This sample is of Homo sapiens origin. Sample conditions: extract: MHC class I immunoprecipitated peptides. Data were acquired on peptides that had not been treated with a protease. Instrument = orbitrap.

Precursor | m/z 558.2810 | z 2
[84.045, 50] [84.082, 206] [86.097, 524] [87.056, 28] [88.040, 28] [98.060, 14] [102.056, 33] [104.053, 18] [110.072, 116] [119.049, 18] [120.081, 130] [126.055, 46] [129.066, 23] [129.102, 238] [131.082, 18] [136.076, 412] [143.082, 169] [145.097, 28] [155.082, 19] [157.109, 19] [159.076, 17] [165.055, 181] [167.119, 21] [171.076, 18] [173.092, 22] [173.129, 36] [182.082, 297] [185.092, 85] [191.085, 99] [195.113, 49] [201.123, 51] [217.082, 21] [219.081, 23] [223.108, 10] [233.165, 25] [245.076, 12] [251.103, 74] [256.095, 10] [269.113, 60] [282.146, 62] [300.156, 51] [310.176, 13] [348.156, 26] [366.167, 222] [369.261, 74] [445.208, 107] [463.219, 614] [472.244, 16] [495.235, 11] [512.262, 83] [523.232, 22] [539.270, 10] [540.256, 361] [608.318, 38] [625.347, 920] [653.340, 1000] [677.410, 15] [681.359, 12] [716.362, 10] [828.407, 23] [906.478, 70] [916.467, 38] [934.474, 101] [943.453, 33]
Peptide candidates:
1. RYGYIPPSY: 99%
Mods: none; Calculated monoisotopic mass: 1114.5447 Da; Precursor mass error: +2.4 ppm; Intensity explained: 72%; Backbone bonds with an ion: 5 of 8; Taxon: Homo sapiens; Order not shown by the fragments: R1-Y4
Peak identities:
86.097	imm. L/I
136.076	imm. Y
167.119	internal PP-CO
182.082	y1+
185.092	internal PS
195.113	internal PP
251.103	y2-H2O+
269.113	y2+
282.146	internal PPS
348.156	y3-H2O+
366.167	y3+
445.208	y4-H2O+
463.219	y4+
512.262	a4+
523.232	b4-NH3+
540.256	b4+
625.347	a5+
653.340	b5+
906.478	a8+
916.467	b8-H2O+
934.474	b8+